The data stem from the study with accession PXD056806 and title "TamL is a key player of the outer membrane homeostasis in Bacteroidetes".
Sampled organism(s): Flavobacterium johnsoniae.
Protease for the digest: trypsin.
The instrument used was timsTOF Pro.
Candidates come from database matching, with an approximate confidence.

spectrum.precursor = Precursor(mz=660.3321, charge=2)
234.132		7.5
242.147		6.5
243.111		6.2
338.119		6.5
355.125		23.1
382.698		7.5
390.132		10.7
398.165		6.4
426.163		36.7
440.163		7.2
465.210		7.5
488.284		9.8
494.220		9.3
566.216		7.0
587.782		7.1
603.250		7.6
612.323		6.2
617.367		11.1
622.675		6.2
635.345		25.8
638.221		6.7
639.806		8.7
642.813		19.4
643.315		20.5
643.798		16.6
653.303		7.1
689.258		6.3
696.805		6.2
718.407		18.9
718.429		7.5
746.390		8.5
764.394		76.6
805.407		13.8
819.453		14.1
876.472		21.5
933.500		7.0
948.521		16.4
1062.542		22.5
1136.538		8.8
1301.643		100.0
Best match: QENAIEFNQVK
ID confidence: almost certain, 99%
Close rivals: nothing close
Modified residues: none; Calculated monoisotopic mass: 1318.6517 Da; Error: -1.6 ppm; Explained intensity: 38%; Bonds covered: 5 of 10; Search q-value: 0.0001; Order taken from the database: Q1-E2, A4-I5, N8-K11
Fragment annotation:
  764.39 y6
  426.16 b4-NH3
  635.35 y5
  355.13 b3-NH3
  1062.54 y9
  948.52 y8
  488.28 y4
  746.39 y6-H2O
  382.70 y6^2
  587.78 y10-NH3^2